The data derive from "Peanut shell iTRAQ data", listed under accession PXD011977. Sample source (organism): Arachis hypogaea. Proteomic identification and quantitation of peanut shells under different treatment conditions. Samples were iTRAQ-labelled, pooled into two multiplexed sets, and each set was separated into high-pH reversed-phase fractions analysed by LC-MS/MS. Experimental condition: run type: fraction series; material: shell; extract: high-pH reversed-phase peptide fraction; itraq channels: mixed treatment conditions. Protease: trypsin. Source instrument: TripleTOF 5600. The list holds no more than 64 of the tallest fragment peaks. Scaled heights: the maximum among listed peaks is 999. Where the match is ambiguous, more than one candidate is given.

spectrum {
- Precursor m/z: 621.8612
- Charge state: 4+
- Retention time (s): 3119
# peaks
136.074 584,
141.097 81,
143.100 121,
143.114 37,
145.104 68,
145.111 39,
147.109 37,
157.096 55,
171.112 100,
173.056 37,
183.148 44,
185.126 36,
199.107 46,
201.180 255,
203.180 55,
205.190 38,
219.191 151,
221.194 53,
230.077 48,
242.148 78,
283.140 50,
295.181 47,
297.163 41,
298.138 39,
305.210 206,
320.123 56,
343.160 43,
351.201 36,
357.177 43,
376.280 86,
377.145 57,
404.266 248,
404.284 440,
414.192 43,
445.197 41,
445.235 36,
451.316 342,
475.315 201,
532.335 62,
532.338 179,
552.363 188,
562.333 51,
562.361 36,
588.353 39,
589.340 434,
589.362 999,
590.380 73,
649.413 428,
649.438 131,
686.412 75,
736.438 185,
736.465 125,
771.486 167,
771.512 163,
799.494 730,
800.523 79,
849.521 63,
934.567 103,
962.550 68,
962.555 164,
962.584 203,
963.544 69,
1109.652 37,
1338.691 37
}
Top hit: (itraq8)-VAGGPLYFGDGLALLSPTK(itraq8)
Certainty: 0.99
Chemical formula: C102[13C]14H186N26[15N]2O31
Intensity explained: 60%
Bonds covered: 11 of 18
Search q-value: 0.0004
Measured neutral mass: 2483.416 Da
Residues the ladder does not order: F8-G11, L12-S16
Assigned peaks: 136.074 (Y immonium), 171.112 (GL internal), 173.056 (GD internal), 185.126 (LA internal), 199.107 (PT internal), 230.077 (GDG internal), 242.148 (GLA internal), 283.140 (AGGP internal), 305.210 (intact tag), 320.123 (FGD internal), 343.160 (GDGL internal), 357.177 (DGLA internal), 376.280 (a1+), 377.145 (FGDG internal), 404.284 (b1+), 451.316 (y1+), 475.315 (b2+), 532.338 (b3+), 552.363 (y2+), 589.362 (b4+), 649.413 (y3+), 686.412 (b5+), 799.494 (b6+), 934.567 (a7+), 962.555 (b7+), 1338.691 (b11+)